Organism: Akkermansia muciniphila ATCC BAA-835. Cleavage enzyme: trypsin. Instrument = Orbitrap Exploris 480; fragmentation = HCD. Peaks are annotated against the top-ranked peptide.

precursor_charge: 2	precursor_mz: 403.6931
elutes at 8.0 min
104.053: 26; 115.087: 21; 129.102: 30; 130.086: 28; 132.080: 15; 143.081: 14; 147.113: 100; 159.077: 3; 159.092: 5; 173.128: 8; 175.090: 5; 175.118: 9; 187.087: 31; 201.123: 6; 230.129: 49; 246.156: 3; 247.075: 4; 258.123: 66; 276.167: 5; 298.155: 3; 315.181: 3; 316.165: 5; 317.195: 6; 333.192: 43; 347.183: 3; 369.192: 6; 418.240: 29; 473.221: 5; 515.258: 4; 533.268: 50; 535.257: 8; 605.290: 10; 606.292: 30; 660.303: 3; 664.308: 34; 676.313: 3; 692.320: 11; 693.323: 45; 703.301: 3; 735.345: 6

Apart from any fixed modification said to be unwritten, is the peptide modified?
None to report.

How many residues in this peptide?
8 residues in total.

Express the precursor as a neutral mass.
(m/z − 1.00728) × 2 = 805.372 Da.

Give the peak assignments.
- 533.268: y5
- 664.308: y6
- 418.240: y4
- 104.053: imm(M)
- 115.087: a2
- 143.081: b2
- 175.118: y1
- 735.345: y7
- 317.195: y3
- 515.258: y5-H2O
- 246.156: y2

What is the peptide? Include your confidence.
AAMDTAAR
Assignment confidence: 90%

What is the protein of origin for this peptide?
mannose-1-phosphate guanylyltransferase (Amuc_1192, B2URD2), residues 128 to 135.